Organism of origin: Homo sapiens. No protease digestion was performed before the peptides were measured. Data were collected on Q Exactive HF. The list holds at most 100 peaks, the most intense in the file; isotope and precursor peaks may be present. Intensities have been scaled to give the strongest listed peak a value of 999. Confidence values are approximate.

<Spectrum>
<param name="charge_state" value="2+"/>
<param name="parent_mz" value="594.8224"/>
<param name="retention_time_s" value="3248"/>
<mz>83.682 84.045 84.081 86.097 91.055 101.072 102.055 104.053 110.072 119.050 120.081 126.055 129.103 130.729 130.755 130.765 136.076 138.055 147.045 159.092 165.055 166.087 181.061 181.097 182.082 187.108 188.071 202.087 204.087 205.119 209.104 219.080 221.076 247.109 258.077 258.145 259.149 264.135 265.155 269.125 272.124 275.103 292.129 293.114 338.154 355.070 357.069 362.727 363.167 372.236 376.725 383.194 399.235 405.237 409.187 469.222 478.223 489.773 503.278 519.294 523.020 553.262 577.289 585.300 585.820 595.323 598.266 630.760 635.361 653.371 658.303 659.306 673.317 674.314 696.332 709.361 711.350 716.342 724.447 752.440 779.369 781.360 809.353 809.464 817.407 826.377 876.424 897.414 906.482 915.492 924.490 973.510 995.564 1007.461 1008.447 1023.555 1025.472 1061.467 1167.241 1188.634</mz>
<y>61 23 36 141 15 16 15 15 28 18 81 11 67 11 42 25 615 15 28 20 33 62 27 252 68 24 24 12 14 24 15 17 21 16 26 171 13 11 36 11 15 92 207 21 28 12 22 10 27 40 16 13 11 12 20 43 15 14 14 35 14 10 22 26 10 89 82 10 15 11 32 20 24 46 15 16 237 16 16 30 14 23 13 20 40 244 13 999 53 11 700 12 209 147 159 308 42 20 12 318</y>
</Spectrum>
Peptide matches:
- SKRPPSVGDVF [99%]
Elemental formula: C53H85N15O16
Matched intensity: 30%
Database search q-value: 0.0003
Source protein: Protein FAM193A (FAM193A, P78312)
Location: 637-647
Taxon: Homo sapiens
Residues the ladder does not order: S1-K2, P4-S6
Peak identities:
m/z 84.081: immonium K-NH3
m/z 120.081: immonium F
m/z 166.087: y1
m/z 265.155: y2
m/z 272.124: internal VGD
m/z 372.236: b3
m/z 376.725: b7++
m/z 405.237: b8++
m/z 503.278: b10-H2O++
m/z 553.262: internal PPSVGD
m/z 585.820: precursor-H2O++
m/z 635.361: b6-H2O
m/z 653.371: b6
m/z 724.447: a7
m/z 752.440: b7
m/z 809.464: b8
m/z 817.407: y8
m/z 906.482: b9-H2O
m/z 924.490: b9
m/z 973.510: y9
m/z 995.564: a10
m/z 1023.555: b10
m/z 1188.634: precursor
Another precursor seems to contribute: YQADIERMY [z=2] - y1 182.082, b2 292.129, b3 363.167, y3 469.222, y4 598.266, y5 711.350, y6 826.377, b7 876.424, y7 897.414, b8 1007.461, y8 1025.472